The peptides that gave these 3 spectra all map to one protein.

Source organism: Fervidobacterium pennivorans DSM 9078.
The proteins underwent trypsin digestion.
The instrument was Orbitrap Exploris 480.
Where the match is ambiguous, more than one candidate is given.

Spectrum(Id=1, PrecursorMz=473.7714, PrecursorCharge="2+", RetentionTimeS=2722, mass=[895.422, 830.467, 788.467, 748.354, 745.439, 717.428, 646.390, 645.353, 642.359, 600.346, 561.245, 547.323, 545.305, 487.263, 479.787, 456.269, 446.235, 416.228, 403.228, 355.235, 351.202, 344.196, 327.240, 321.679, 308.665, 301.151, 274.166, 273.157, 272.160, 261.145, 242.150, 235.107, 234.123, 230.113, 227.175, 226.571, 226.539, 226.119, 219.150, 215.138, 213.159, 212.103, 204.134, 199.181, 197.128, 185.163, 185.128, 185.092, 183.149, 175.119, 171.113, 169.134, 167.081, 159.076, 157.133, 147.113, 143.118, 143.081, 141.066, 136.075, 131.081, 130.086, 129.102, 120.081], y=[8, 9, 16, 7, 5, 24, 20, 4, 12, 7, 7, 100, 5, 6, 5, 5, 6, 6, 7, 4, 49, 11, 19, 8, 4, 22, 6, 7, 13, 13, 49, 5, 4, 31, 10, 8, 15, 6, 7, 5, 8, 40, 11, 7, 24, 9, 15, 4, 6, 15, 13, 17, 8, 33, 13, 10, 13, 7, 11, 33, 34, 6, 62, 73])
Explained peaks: 147.11: y1 | 204.13: y2 | 351.20: y3 | 547.32: y5 | 274.17: y5(2+) | 646.39: y6 | 717.43: y7 | 788.47: y8 | 159.08: b2 | 230.11: b3 | 301.15: b4 | 129.10: y1-H2O | 130.09: y1-NH3 | 141.07: b2-H2O | 212.10: b3-H2O | 131.08: a2 | 273.16: a4 | 143.08: int(AA) | 143.12: int(AV-CO) | 169.13: int(VP-CO) | 171.11: int(AV) | 197.13: int(VP) | 242.15: int(AAV) | 344.20: int(PVF) | 120.08: immonium F
What it could be:
1. ASAAVPVFGK (confidence 99%)

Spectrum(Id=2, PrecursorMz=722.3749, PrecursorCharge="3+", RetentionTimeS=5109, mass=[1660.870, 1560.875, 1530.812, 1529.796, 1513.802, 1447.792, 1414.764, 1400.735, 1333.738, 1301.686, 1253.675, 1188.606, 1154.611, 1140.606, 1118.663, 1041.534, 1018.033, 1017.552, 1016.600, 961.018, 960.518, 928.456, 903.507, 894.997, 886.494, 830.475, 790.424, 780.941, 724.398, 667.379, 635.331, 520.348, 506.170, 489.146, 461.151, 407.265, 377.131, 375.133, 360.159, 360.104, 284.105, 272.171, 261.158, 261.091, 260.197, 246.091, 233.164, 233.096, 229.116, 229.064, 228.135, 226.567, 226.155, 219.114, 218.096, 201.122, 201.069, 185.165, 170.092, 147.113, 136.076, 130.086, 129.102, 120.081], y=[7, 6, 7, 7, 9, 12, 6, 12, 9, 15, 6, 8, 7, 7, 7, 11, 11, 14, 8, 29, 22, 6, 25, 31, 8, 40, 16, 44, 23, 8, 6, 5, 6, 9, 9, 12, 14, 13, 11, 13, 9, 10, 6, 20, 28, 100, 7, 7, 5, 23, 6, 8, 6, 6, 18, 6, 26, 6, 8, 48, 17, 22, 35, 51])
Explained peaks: 147.11: y1 | 260.20: y2 | 407.27: y3 | 520.35: y4 | 1118.66: y9 | 1333.74: y11 | 667.38: y11(2+) | 1447.79: y12 | 724.40: y12(2+) | 1560.88: y13 | 780.94: y13(2+) | 830.48: y14(2+) | 895.00: y15(2+) | 960.52: y16(2+) | 246.09: b2 | 377.13: b3 | 506.17: b4 | 129.10: y1-H2O | 130.09: y1-NH3 | 229.06: b2-NH3 | 360.10: b3-NH3 | 489.15: b4-NH3 | 218.10: a2 | 201.12: int(EV-CO) | 228.14: int(LN) | 229.12: int(EV) | 233.10: int(ME-CO) | 233.16: int(LF-CO) | 261.09: int(ME) | 261.16: int(LF) | 360.16: int(MEV) | 375.13: int(NME) | 120.08: immonium F | 961.02: y16(2+) M+1
What it could be:
1. MNMEVLNSQALREELFIK (confidence 99%)

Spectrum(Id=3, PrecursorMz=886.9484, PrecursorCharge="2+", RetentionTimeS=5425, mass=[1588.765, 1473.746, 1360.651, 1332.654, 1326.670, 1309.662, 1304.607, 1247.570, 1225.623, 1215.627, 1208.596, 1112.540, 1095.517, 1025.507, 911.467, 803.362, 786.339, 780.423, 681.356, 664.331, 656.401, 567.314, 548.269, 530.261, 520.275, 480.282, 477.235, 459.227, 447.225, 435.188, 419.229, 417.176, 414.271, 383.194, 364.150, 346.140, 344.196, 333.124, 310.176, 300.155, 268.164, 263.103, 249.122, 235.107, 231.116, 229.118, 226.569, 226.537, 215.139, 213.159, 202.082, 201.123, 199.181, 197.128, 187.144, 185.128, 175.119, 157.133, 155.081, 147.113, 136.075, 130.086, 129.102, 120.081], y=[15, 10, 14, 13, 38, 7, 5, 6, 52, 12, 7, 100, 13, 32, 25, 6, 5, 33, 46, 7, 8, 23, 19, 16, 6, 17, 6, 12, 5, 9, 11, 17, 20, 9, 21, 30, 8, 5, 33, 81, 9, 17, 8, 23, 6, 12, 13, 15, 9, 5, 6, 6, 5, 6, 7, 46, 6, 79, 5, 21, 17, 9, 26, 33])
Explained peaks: 147.11: y1 | 310.18: y2 | 480.28: y4 | 567.31: y5 | 681.36: y6 | 780.42: y7 | 911.47: y8 | 1025.51: y9 | 1112.54: y10 | 1225.62: y11 | 1326.67: y12 | 1473.75: y13 | 1588.77: y14 | 185.13: b2 | 300.16: b3 | 447.23: b4 | 548.27: b5 | 129.10: y1-H2O | 130.09: y1-NH3 | 664.33: y6-NH3 | 1095.52: y10-NH3 | 1208.60: y11-NH3 | 530.26: b5-H2O | 157.13: a2 | 419.23: a4 | 520.28: a5 | 187.14: int(TL-CO) | 197.13: int(TL-H2O) | 201.12: int(LS) | 202.08: int(SN) | 215.14: int(TL) | 229.12: int(ID) | 231.12: int(MV) | 235.11: int(DF-CO) | 249.12: int(FT) | 263.10: int(DF) | 333.12: int(SNM) | 346.14: int(DFT-H2O) | 364.15: int(DFT) | 477.24: int(IDFT) | 120.08: immonium F | 136.08: immonium Y
What it could be:
1. AIDFTLSNMVNSGIYK (confidence 99%)

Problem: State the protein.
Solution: Glucose-1-phosphate adenylyltransferase, GlgD subunit (Ferpe_0064, H9U9N3).

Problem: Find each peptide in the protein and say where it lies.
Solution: ASAAVPVFGK (24-33), AIDFTLSNMVNSGIYK (36-51), MNMEVLNSQALREELFIK (251-268).

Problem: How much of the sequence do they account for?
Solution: Residue count: 44 covered of 371 total (12%).